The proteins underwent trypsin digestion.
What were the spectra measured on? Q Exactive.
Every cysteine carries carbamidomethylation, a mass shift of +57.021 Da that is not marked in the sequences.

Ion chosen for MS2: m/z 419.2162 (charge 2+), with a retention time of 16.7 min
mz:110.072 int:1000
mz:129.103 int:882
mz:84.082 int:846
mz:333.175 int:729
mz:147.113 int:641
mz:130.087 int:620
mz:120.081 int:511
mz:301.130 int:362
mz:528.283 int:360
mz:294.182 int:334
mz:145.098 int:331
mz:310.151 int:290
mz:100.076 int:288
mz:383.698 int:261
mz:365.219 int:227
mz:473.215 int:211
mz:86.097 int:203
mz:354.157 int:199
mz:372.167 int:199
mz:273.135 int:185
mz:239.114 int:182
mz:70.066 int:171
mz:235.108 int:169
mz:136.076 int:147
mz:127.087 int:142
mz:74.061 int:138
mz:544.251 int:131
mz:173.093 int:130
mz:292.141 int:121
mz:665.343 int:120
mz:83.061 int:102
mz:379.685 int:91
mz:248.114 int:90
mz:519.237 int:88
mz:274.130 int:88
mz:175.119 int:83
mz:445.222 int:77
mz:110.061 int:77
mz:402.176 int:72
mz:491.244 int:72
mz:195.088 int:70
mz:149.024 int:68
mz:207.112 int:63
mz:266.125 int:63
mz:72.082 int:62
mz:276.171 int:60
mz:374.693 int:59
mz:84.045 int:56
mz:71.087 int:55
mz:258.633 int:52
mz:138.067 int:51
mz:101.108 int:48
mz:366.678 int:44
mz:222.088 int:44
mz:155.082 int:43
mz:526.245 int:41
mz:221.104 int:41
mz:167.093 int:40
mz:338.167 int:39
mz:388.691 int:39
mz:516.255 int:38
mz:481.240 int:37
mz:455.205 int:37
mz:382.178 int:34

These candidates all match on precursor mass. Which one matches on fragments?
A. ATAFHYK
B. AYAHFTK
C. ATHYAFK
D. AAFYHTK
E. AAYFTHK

Answer C: ATHYAFK.

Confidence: 99%
Interpreted peaks: 74.061 -> imm. T, 84.082 -> imm. K-17, 101.108 -> imm. K, 110.072 -> imm. H, 120.081 -> imm. F, 129.103 -> y1-18, 130.087 -> y1-17, 136.076 -> imm. Y, 145.098 -> a2, 147.113 -> y1, 155.082 -> b2-18, 173.093 -> b2, 207.112 -> YA-28 internal, 221.104 -> TH-18 internal, 235.108 -> YA internal, 239.114 -> TH internal, 273.135 -> HY-28 internal, 276.171 -> y2-18, 292.141 -> b3-18, 294.182 -> y2, 301.130 -> HY internal, 310.151 -> b3, 333.175 -> y5^2, 365.219 -> y3, 372.167 -> HYA internal, 374.693 -> y6-18^2, 382.178 -> YAF internal, 383.698 -> y6^2, 402.176 -> THY internal, 445.222 -> a4, 455.205 -> b4-18, 473.215 -> b4, 516.255 -> a5, 519.237 -> HYAF internal, 526.245 -> b5-18, 528.283 -> y4, 544.251 -> b5, 665.343 -> y5